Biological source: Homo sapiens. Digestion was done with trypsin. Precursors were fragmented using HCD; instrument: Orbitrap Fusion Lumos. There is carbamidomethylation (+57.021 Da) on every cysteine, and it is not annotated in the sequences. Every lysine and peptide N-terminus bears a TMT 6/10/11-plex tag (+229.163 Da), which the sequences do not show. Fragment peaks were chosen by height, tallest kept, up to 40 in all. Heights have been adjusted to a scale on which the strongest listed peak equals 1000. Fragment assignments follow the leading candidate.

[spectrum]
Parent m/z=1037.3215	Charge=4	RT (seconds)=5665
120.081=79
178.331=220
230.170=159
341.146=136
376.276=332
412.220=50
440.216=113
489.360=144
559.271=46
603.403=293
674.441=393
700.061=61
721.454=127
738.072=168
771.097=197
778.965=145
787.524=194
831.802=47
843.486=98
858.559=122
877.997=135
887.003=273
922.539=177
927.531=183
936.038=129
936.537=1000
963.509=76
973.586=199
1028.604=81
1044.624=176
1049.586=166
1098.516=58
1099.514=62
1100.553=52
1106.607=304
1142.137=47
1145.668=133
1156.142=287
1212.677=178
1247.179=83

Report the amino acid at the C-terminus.
Residue: lysine (K).

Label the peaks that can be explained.
936.537 b11++
674.441 y4
376.276 y1
1106.607 b14++
603.403 y3
1156.142 b15++
887.003 b10++
973.586 y7
771.097 b15+++
787.524 y5
927.531 b11-H2O++
1212.677 b16++
1044.624 y8
738.072 b14+++
1049.586 b13++
230.170 cleaved tag
778.965 b8++
489.360 y2
341.146 PEN internal
877.997 b10-H2O++
1145.668 y9
721.454 b7++
858.559 y6
440.216 VPEN internal
843.486 b9++
120.081 F immonium
963.509 b20+++
700.061 b13+++

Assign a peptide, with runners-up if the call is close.
KKEPVGDDESVPENVLSFDDLTADALANLK
How sure: 99%
Other candidates: none found

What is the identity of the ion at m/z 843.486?
The ion at m/z 843.486 is b9++, corresponding to the first 9 residues (KKEPVGDDE), charge 2+.